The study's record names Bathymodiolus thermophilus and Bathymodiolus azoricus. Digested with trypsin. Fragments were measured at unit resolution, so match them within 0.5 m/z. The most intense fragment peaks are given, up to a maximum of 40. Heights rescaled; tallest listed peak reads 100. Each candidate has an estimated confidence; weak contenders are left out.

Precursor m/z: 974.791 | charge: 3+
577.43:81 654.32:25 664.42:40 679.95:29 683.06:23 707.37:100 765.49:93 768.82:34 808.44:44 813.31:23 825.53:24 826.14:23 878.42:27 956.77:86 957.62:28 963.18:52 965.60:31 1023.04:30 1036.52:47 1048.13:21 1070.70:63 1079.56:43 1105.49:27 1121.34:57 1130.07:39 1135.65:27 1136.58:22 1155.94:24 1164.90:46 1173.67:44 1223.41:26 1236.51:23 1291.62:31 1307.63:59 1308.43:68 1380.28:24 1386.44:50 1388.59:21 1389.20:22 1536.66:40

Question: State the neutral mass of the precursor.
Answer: First m/z − 1.00728, then × 3: 2921.351 Da.

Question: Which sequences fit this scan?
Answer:
#1 NLDKIEDTDNDIGDQDQDITSPFSVK	99%

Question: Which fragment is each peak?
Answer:
ion	m/z
y_5	577.43
y_6	664.42
y_12 2+	683.06
y_7	765.49
y_14 2+	768.82
y_15 2+	825.53
y_8	878.42
b_17 2+	965.60
b_18 2+	1023.04
y_19 2+	1048.13
b_19 2+	1079.56
y_20 2+	1105.49
y_10	1121.34
b_20 2+	1130.07
b_21 2+	1173.67
y_11	1236.51
b_12	1386.44
b_25 2+	1388.59
y_14	1536.66

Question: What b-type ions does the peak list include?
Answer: b12, b17, b18, b19, b20, b21 and b25.

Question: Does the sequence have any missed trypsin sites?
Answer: 1, after K4.

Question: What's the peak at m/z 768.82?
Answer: Identity of m/z 768.82: y_14 2+ - the last 14 residues (GDQDQDITSPFSVK), charge 2+.